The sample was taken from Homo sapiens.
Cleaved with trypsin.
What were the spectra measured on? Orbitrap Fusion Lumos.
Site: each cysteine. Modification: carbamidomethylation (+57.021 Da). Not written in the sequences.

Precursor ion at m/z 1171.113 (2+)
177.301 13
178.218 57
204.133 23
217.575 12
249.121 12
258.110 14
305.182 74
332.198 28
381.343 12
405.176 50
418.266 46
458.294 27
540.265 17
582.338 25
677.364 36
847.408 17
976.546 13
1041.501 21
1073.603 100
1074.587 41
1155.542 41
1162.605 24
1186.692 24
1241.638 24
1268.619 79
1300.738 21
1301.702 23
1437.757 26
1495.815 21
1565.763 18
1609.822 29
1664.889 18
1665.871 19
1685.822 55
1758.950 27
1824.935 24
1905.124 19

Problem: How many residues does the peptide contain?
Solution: Residue count: 21.

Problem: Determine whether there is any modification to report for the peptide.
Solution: No, nothing to report.

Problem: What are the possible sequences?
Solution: FEQLTLDGHNLPSLVCVITGK
Chance of being right: 99%

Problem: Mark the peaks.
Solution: y2+ at 204.133; a2+ at 249.121; int(EQ) at 258.110; y3+ at 305.182; b3+ at 405.176; y4+ at 418.266; y6+ at 677.364; b7+ at 847.408; y9+ at 976.546; b9+ at 1041.501; y10+ at 1073.603; b10+ at 1155.542; precursor-NH3++ at 1162.605; y11+ at 1186.692; b11+ at 1268.619; y12+ at 1300.738; y15+ at 1609.822; b15+ at 1664.889

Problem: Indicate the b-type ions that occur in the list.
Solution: b3, b7, b9, b10, b11 and b15.